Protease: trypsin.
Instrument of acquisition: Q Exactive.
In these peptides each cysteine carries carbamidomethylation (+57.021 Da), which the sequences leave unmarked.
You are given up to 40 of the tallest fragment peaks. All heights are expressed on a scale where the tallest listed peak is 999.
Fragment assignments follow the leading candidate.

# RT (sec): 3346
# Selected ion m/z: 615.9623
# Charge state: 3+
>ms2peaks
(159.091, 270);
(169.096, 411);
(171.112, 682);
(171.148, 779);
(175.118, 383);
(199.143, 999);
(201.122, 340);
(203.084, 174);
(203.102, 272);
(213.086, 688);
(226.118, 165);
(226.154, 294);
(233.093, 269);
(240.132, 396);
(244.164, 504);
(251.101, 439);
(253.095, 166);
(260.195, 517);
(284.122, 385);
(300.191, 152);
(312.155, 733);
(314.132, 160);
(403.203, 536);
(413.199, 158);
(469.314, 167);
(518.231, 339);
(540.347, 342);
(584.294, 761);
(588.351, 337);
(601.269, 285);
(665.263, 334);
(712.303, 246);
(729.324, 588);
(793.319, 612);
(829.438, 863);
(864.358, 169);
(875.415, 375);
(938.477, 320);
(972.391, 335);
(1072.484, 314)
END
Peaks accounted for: 175.118 is y1, 403.203 is y3, 518.231 is y4, 665.263 is y5, 793.319 is y6, 864.358 is y7, 199.143 is b2, 300.191 is b3, 601.269 is y5-CH4SO, 729.324 is y6-CH4SO, 171.148 is a2, 312.155 is int PDV, 314.132 is int TPD, 413.199 is int VTPD
Putative IDs:
#1 VVTPDVVGNTAQM[Oxidation]DNNR	99%
Mods: oxidation on M13 | Chemical formula: C74H124N24O29S | Neutral mass: 1844.865 Da | Order not fixed by the main ion series: P4-T10